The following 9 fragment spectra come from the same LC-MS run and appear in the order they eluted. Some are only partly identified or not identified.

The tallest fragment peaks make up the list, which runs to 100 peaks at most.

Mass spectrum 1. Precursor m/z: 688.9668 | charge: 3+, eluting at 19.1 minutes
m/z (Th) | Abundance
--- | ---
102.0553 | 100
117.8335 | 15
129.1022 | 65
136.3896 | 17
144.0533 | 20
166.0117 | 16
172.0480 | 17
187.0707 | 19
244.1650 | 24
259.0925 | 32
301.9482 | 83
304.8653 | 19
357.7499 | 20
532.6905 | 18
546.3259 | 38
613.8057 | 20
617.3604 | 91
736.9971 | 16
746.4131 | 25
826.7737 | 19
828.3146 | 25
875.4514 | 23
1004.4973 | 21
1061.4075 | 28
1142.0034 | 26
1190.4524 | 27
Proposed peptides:
  KDSEDGNEGEEEEASSKPK (confidence 0.90)
Annotation:
- 102.0553: imm. E
- 129.1022: y1-H2O
- 244.1650: y2
- 546.3259: y5
- 617.3604: y6
- 746.4131: y7
- 875.4514: y8
- 1004.4973: y9
- 1061.4075: b10
- 1190.4524: b11

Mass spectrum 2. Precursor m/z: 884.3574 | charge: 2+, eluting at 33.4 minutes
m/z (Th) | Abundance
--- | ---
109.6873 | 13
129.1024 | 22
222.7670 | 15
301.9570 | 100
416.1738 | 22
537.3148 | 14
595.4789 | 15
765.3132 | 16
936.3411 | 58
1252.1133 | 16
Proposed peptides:
  DKGDSSEIGDNDMNDR (confidence 0.60)
Annotation:
- 416.1738: b4
- 936.3411: y8

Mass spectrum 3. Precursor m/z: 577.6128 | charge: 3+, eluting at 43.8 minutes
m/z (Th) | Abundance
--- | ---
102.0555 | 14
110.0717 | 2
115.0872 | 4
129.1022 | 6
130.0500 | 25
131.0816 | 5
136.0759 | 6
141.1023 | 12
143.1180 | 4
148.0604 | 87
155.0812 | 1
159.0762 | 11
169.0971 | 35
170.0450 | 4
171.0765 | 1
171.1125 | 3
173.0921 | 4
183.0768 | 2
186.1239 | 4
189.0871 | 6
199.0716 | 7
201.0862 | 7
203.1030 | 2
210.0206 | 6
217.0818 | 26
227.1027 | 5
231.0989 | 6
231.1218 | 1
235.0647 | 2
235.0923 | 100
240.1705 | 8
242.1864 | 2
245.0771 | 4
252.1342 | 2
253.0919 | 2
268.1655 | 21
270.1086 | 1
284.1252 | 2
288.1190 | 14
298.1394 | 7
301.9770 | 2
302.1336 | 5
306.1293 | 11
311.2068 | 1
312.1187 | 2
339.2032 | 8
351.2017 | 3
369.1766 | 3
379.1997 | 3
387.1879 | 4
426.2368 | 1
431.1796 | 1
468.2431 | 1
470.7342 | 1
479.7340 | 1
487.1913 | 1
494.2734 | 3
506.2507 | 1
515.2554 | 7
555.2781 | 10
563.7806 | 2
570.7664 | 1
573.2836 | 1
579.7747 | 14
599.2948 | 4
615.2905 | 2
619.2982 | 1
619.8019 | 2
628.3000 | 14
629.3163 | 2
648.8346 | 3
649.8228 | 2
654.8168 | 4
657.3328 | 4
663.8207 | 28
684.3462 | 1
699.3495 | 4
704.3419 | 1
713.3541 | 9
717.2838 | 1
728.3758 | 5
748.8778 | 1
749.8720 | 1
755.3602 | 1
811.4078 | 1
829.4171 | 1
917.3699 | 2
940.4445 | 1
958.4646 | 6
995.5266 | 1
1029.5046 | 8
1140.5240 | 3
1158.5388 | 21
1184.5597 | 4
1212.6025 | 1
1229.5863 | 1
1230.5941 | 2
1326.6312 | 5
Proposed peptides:
  IKHDYATEAEPAVASE (confidence 0.99)
Annotation:
- 102.0555: imm. E
- 110.0717: imm. H
- 130.0500: y1-H2O
- 131.0816: internal-AS-CO
- 136.0759: imm. Y
- 141.1023: internal-PA-CO
- 143.1180: internal-AV-CO
- 148.0604: y1
- 155.0812: internal-AT-H2O
- 159.0762: internal-AS
- 169.0971: internal-PA
- 171.1125: internal-AV
- 173.0921: internal-AT
- 183.0768: internal-EA-H2O
- 201.0862: internal-EA
- 203.1030: internal-TE-CO
- 217.0818: y2-H2O
- 227.1027: internal-EP
- 231.0989: internal-TE
- 235.0923: y2
- 242.1864: b2
- 253.0919: internal-HD
- 268.1655: internal-PAV
- 284.1252: internal-ATE-H2O
- 288.1190: y3-H2O
- 298.1394: internal-AEP
- 302.1336: internal-ATE
- 306.1293: y3
- 339.2032: internal-PAVA
- 369.1766: internal-AEPA
- 387.1879: y4-H2O
- 426.2368: internal-PAVAS
- 431.1796: internal-TEAE
- 470.7342: b8-H2O²⁺
- 479.7340: b8²⁺
- 487.1913: internal-HDYA
- 494.2734: b4
- 506.2507: b9-H2O²⁺
- 515.2554: b9²⁺
- 555.2781: y6-H2O
- 570.7664: b10-H2O²⁺
- 573.2836: y6
- 579.7747: b10²⁺
- 619.2982: b11-H2O²⁺
- 619.8019: b11-H2O²⁺ isotope
- 628.3000: b11²⁺
- 654.8168: b12-H2O²⁺
- 657.3328: b5
- 663.8207: b12²⁺
- 704.3419: b13-H2O²⁺
- 713.3541: b13²⁺
- 728.3758: b6
- 748.8778: b14²⁺
- 755.3602: y8-H2O
- 811.4078: b7-H2O
- 829.4171: b7
- 940.4445: b8-H2O
- 958.4646: b8
- 1029.5046: b9
- 1140.5240: b10-H2O
- 1158.5388: b10
- 1326.6312: b12

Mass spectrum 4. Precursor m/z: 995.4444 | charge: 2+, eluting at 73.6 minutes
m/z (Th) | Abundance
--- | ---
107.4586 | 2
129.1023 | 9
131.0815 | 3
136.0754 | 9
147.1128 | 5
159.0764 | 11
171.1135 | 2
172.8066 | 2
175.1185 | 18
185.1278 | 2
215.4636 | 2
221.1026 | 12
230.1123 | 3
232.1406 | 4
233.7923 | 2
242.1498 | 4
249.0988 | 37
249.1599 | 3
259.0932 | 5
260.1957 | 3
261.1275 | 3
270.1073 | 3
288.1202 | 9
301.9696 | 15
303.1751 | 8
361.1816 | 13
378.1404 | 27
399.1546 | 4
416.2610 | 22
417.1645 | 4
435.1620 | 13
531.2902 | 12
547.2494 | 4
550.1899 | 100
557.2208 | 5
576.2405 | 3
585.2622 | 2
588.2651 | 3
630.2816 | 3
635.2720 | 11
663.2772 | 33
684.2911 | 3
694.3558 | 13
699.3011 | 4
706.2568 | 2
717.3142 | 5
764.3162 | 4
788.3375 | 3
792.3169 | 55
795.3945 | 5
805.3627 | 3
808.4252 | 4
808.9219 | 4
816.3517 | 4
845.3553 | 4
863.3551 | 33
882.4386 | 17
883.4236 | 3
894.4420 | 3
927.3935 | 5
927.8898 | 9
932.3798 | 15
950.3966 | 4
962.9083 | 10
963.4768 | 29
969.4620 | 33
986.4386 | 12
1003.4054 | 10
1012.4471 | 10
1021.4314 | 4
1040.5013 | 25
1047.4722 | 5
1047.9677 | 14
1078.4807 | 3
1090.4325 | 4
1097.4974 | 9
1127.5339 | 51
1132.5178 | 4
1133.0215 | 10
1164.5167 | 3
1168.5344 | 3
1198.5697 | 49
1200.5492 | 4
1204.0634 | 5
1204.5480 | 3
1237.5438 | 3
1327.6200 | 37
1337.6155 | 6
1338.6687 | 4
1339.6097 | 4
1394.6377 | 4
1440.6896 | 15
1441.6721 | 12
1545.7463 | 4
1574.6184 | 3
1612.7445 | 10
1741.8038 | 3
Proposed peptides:
  (pyro)-QHEGDLEASASSTYDLQR (confidence 0.99)
Annotation:
- 131.0815: internal-AS-CO
- 136.0754: imm. Y
- 159.0764: internal-AS
- 175.1185: y1
- 221.1026: a2
- 230.1123: internal-ASA
- 242.1498: internal-LQ
- 249.0988: b2
- 270.1073: internal-EAS-H2O
- 288.1202: internal-EAS
- 303.1751: y2
- 378.1404: b3
- 416.2610: y3
- 435.1620: b4
- 531.2902: y4
- 550.1899: b5
- 663.2772: b6
- 694.3558: y5
- 792.3169: b7
- 795.3945: y6
- 845.3553: b8-H2O
- 863.3551: b8
- 882.4386: y7
- 932.3798: b9-H2O
- 950.3966: b9
- 969.4620: y8
- 986.4386: parent-H2O²⁺
- 1003.4054: b10-H2O
- 1021.4314: b10
- 1040.5013: y9
- 1090.4325: b11-H2O
- 1127.5339: y10
- 1198.5697: y11
- 1327.6200: y12
- 1440.6896: y13
- 1574.6184: b15
- 1612.7445: y15
- 1741.8038: y16

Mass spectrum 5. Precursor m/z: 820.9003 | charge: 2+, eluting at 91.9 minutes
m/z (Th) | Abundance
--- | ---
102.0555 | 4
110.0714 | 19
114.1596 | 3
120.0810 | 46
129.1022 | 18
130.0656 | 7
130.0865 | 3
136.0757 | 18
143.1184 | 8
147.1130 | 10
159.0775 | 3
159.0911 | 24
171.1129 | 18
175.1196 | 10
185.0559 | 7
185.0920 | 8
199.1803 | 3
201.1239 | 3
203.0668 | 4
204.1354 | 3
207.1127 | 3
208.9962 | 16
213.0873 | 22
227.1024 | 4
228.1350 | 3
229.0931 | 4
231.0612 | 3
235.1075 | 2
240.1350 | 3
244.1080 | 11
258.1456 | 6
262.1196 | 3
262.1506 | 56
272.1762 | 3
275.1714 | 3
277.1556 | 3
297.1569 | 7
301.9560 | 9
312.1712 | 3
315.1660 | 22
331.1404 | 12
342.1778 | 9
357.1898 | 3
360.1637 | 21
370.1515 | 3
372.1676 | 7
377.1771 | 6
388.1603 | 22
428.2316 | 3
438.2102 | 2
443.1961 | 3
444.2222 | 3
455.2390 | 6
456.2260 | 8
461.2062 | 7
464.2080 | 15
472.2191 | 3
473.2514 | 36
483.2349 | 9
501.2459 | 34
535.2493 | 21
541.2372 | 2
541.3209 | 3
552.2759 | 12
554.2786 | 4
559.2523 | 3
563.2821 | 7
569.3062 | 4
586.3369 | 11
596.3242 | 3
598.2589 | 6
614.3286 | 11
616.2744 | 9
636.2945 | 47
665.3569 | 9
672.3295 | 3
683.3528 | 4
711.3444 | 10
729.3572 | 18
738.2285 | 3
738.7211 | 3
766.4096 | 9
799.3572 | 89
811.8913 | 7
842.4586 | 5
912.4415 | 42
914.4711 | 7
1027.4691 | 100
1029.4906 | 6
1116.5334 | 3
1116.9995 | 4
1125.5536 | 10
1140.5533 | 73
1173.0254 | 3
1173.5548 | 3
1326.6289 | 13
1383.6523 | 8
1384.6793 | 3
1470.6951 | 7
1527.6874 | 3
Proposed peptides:
  IGSGWLDIYTASDSR (confidence 0.99)
Annotation:
- 136.0757: imm. Y
- 143.1184: a2
- 159.0775: internal-AS
- 159.0911: imm. W
- 171.1129: b2
- 175.1196: y1
- 185.0559: internal-SD-H2O
- 203.0668: internal-SD
- 240.1350: b3-H2O
- 244.1080: internal-GW
- 258.1456: b3
- 262.1506: y2
- 277.1556: internal-IY
- 297.1569: b4-H2O
- 315.1660: b4
- 331.1404: internal-SGW
- 357.1898: internal-GWL
- 377.1771: y3
- 388.1603: internal-GSGW
- 444.2222: internal-SGWL
- 464.2080: y4
- 472.2191: internal-GWLD
- 473.2514: a5
- 483.2349: b5-H2O
- 501.2459: b5
- 535.2493: y5
- 586.3369: a6
- 596.3242: b6-H2O
- 614.3286: b6
- 636.2945: y6
- 711.3444: b7-H2O
- 729.3572: b7
- 799.3572: y7
- 811.8913: parent-H2O²⁺
- 912.4415: y8
- 1027.4691: y9
- 1140.5533: y10
- 1326.6289: y11
- 1383.6523: y12
- 1470.6951: y13

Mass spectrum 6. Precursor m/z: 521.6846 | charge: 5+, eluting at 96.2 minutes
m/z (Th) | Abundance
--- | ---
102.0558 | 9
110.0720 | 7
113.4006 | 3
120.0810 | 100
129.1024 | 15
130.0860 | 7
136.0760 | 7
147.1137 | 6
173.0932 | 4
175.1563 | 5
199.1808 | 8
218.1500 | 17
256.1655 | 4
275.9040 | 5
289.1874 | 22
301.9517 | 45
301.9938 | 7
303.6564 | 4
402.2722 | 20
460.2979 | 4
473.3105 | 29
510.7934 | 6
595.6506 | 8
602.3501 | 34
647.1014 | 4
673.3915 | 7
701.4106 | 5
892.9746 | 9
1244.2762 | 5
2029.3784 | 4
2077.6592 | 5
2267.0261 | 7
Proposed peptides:
  LLQHATTIYLHHAIGDFAEALAAK (confidence 0.90)
Annotation:
- 102.0558: imm. E
- 110.0720: imm. H
- 120.0810: imm. F
- 129.1024: y1-H2O
- 130.0860: y1-NH3
- 136.0760: imm. Y
- 147.1137: y1
- 173.0932: internal-AT
- 199.1808: a2
- 218.1500: y2
- 256.1655: internal-ALA
- 289.1874: y3
- 402.2722: y4
- 473.3105: y5
- 595.6506: b16³⁺
- 602.3501: y6
- 673.3915: y7
- 892.9746: b16²⁺

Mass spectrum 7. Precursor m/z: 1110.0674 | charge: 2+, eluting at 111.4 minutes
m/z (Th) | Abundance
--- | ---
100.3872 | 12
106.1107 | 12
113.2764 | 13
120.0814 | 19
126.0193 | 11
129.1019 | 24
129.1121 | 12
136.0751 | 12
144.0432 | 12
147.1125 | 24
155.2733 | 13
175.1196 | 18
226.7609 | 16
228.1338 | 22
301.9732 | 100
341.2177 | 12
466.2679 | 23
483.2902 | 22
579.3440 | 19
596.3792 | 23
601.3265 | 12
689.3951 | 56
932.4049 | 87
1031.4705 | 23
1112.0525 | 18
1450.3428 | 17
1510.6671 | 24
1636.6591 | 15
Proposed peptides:
  LNLAALIFANM(ox)VGNENTQNR (confidence 0.90)
Annotation:
- 120.0814: imm. F
- 129.1121: imm. R
- 175.1196: y1
- 228.1338: b2
- 341.2177: b3
- 466.2679: b5-NH3
- 483.2902: b5
- 579.3440: b6-NH3
- 596.3792: b6
- 932.4049: y8
- 1031.4705: y9
- 1510.6671: y13

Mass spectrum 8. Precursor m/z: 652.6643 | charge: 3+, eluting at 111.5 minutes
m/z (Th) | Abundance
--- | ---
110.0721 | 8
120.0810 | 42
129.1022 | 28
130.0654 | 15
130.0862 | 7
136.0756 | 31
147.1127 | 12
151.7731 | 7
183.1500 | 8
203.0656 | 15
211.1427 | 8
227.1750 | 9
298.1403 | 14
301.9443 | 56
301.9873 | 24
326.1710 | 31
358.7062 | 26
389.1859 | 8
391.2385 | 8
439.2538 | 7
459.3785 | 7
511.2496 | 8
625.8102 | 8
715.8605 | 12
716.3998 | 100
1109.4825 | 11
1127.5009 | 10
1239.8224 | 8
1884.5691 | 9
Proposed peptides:
  DSLPLHFDDSLPLDIMK (confidence 0.90)
Annotation:
- 110.0721: imm. H
- 120.0810: imm. F
- 129.1022: y1-H2O
- 130.0862: y1-NH3
- 147.1127: y1
- 183.1500: internal-LP-CO
- 203.0656: b2
- 211.1427: internal-LP
- 298.1403: b3-H2O
- 326.1710: internal-PLD
- 358.7062: y6²⁺
- 391.2385: y3
- 439.2538: internal-LPLD
- 715.8605: y12²⁺
- 716.3998: y6
- 1109.4825: b10-H2O
- 1127.5009: b10

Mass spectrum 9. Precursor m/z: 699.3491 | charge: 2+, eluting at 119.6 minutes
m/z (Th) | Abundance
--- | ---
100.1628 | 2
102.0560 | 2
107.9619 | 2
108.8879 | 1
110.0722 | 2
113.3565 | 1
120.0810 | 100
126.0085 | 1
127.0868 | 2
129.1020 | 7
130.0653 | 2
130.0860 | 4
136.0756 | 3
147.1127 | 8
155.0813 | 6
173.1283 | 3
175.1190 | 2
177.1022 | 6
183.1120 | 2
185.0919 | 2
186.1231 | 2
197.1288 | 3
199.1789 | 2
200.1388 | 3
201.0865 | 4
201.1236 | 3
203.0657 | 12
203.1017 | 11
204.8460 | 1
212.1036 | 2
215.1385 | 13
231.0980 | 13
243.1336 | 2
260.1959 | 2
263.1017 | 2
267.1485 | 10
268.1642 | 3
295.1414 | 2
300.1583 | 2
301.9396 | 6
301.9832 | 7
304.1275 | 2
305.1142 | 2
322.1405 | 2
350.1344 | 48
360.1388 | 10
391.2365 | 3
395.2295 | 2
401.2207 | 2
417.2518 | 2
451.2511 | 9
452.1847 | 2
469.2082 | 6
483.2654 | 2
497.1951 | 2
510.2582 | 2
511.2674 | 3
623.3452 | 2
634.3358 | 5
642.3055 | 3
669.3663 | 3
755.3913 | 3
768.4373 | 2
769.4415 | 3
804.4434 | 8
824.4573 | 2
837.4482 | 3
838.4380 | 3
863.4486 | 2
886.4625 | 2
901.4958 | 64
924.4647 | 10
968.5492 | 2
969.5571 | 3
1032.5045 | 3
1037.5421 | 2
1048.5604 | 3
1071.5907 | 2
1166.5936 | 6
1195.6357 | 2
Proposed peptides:
  SDFFPGLGWMLK (confidence 0.99)
Annotation:
- 120.0810: imm. F
- 127.0868: internal-PG-CO
- 129.1020: y1-H2O
- 130.0860: y1-NH3
- 147.1127: y1
- 155.0813: internal-PG
- 203.0657: b2
- 260.1959: y2
- 263.1017: internal-DF
- 267.1485: internal-FF-CO
- 268.1642: internal-PGL
- 295.1414: internal-FF
- 322.1405: a3
- 350.1344: b3
- 391.2365: y3
- 451.2511: y8²⁺
- 511.2674: internal-PGLGW
- 634.3358: y5
- 642.3055: internal-PGLGWM
- 804.4434: y7
- 901.4958: y8
- 1048.5604: y9
- 1195.6357: y10

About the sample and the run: The sample was sourced from Arabidopsis thaliana. Sample conditions: strain: Columbia-0; genotype: wild type. Protein digestion was performed with trypsin. Fragment spectra were generated by HCD and measured on Q Exactive HF.